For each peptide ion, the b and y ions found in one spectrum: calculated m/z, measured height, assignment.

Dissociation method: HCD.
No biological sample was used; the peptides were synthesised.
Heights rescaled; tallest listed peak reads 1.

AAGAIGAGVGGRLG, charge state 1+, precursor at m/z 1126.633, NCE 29
271.140 0.17 b4
569.304 0.34 b8
615.357 0.17 y7
668.373 0.36 b9
743.416 0.29 y9
938.517 1.00 b12
984.559 0.28 y12
1051.601 0.60 b13

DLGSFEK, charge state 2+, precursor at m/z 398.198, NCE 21
147.113 0.08 y1
229.118 0.21 b2
276.155 0.02 y2
286.140 0.01 b3
340.684 0.04 y6++
423.224 0.03 y3
510.256 0.05 y4
567.277 1.00 y5
680.361 0.02 y6

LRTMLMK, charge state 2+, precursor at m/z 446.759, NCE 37
147.113 0.53 y1
251.644 0.01 b4++
270.192 0.13 b2
278.153 0.17 y2
371.240 0.17 b3
391.237 0.03 y3
502.281 0.82 b4
522.278 0.01 y4
615.365 1.00 b5
623.326 0.03 y5
746.405 0.17 b6
779.427 0.02 y6

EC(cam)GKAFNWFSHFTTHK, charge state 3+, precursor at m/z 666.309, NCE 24
147.113 1.00 y1
290.081 0.33 b2
385.701 0.21 y6++
429.217 0.35 y7++
486.267 0.29 y4
497.216 0.21 b8++
595.791 0.16 y9++
633.336 0.54 y5
652.812 0.27 y10++
693.302 0.11 b6
726.346 0.37 y11++
761.865 0.51 y12++
770.394 0.30 y6
807.345 0.18 b7
825.912 0.20 y13++
854.423 0.99 y14++
857.426 0.85 y7
925.907 0.65 b15++
993.425 0.14 b8
1004.495 0.29 y8

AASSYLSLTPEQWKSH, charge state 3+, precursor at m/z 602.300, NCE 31
143.081 0.73 b2
156.077 0.35 y1
230.114 0.18 b3
243.109 0.22 y2
317.146 0.04 b4
343.174 0.01 y5++
371.204 0.19 y3
407.696 0.02 y6++
456.222 0.94 y7++
480.209 0.05 b5
506.746 0.45 y8++
557.283 0.21 y4
563.288 0.10 y9++
593.293 0.02 b6
606.804 0.42 y10++
663.346 0.32 y11++
680.325 0.01 b7
685.342 0.12 y5
744.878 0.11 y12++
788.394 0.07 y13++
793.409 0.01 b8
814.384 0.10 y6
831.910 0.14 y14++
867.428 0.02 y15++
911.437 1.00 y7
1012.485 0.28 y8
1125.569 0.09 y9
1212.601 0.20 y10
1325.685 0.04 y11

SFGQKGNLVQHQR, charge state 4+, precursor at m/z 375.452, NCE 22
175.119 0.11 y1
220.622 0.03 y3++
235.108 0.08 b2
303.178 0.07 y2
334.185 0.03 y5++
360.540 0.03 y9+++
422.234 1.00 y11+++
440.236 0.13 y3
471.257 0.18 y12+++
476.260 0.11 y8++
540.307 0.15 y9++
568.295 0.14 y4
632.847 0.02 y11++
667.363 0.02 y5

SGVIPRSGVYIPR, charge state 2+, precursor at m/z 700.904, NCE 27
175.119 0.51 y1
244.129 0.69 b3
272.172 0.41 y2
357.213 0.21 b4
508.780 0.16 b10++
522.801 0.47 y9++
704.409 0.15 y6
791.441 0.24 y7
853.489 0.18 b9
1016.552 0.41 b10
1129.636 1.00 b11

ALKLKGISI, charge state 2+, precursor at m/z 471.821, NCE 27
132.102 0.29 y1
185.128 0.27 b2
219.134 0.85 y2
313.223 0.05 b3
362.758 0.05 b7++
379.760 0.75 y7++
389.239 0.02 y4
406.274 0.13 b8++
426.307 0.17 b4
436.302 0.30 y8++
517.334 0.23 y5
554.402 0.06 b5
611.424 0.06 b6
630.419 0.62 y6
724.508 0.34 b7
758.513 1.00 y7
811.540 0.18 b8
871.598 0.03 y8

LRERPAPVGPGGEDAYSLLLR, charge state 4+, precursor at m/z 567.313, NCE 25
175.119 0.06 y1
288.203 0.09 y2
301.205 0.02 y5++
377.552 0.02 b11+++
382.737 0.12 y6++
401.287 0.27 y3
439.574 0.05 b13+++
460.277 0.07 b8++
477.916 0.08 b14+++
488.788 0.15 b9++
501.595 0.03 b15+++
514.371 0.24 y4
565.825 0.18 b11++
584.960 0.05 b17+++
594.336 0.18 b12++
601.403 0.63 y5
658.857 0.26 b13++
674.349 0.03 y13++
716.371 0.82 b14++
751.889 1.00 b15++
764.466 0.30 y6
833.421 0.15 b16++
876.937 0.07 b17++
933.479 0.03 b18++
950.531 0.04 y8

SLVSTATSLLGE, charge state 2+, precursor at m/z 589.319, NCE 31
148.060 0.52 y1
201.123 0.42 b2
205.082 1.00 y2
300.192 0.11 b3
318.166 0.26 y3
431.250 0.04 y4
559.309 0.05 b6
660.356 0.05 b7
747.388 0.07 b8
860.472 0.04 b9

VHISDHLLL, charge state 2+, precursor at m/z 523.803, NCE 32
132.102 0.02 y1
237.135 0.72 b2
245.186 0.23 y2
345.172 1.00 b6++
350.219 0.16 b3
358.270 0.01 y3
401.714 0.95 b7++
437.251 0.01 b4
458.256 0.22 b8++
474.269 0.23 y8++
495.329 0.03 y4
552.278 0.12 b5
610.356 0.01 y5
689.337 0.73 b6
697.388 0.11 y6
802.421 0.23 b7
810.472 0.28 y7
915.505 0.02 b8
947.531 0.02 y8

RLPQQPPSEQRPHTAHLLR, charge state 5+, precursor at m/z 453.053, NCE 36
175.119 0.65 y1
248.156 0.17 b4++
270.192 1.00 b2
288.203 0.09 y2
312.185 0.07 b5++
401.287 0.08 y3
495.304 0.69 b4
514.615 0.21 y13+++
538.346 0.18 y4
614.855 0.29 y10++
623.362 0.15 b5
679.376 0.20 y11++
710.431 0.07 y6
722.892 0.69 y12++
771.418 0.76 y13++
944.542 0.31 y8

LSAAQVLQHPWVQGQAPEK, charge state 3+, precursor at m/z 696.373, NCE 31
147.113 0.22 y1
201.123 0.53 b2
272.160 0.27 b3
276.155 0.06 y2
343.198 0.16 b4
373.208 0.91 y3
444.245 0.26 y4
471.256 0.08 b5
570.296 0.27 y10++
572.304 0.03 y5
629.325 0.27 y6
638.825 0.29 y11++
702.855 0.08 y12++
757.384 0.19 y7
759.397 0.45 y13++
808.931 0.59 y14++
856.452 0.23 y8
872.960 0.34 y15++
906.481 0.02 b17++
908.479 0.41 y16++
943.997 0.44 y17++
987.513 0.32 y18++
1042.532 0.18 y9
1139.584 1.00 y10
1276.643 0.23 y11
1404.702 0.05 y12
1515.807 0.03 b14
1517.786 0.05 y13

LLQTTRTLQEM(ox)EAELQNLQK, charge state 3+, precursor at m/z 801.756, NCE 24
147.113 0.22 y1
227.175 0.59 b2
275.171 0.20 y2
355.234 0.26 b3
372.224 0.02 y6++
388.255 0.10 y3
407.743 0.02 b7++
456.282 0.07 b4
464.285 0.03 b8++
472.264 0.05 y8++
502.298 0.30 y4
528.314 0.10 b9++
536.785 0.03 y9++
557.329 0.02 b5
592.835 0.21 b10++
610.303 0.17 y10++
630.357 0.37 y5
666.353 0.22 b11++
674.824 0.12 y11++
713.430 0.08 b6
730.874 0.36 b12++
738.854 0.12 y12++
743.441 0.47 y6
766.393 0.21 b13++
795.396 0.04 y13++
814.478 0.10 b7
830.914 0.19 b14++
845.919 0.03 y14++
872.484 0.53 y7
887.456 0.06 b15++
923.970 0.09 y15++
927.562 0.31 b8
943.521 0.49 y8
951.485 0.04 b16++
974.494 0.22 y16++
1008.507 0.05 b17++
1025.018 0.70 y17++
1055.621 0.29 b9
1065.049 0.09 b18++
1072.563 0.30 y9
1089.047 1.00 y18++
1129.078 0.02 b19++
1145.589 0.11 y19++
1184.663 0.14 b10
1219.599 0.10 y10
1331.699 0.05 b11
1348.641 0.09 y11
1460.741 0.02 b12
1476.700 0.03 y12
1531.778 0.02 b13
1660.821 0.01 b14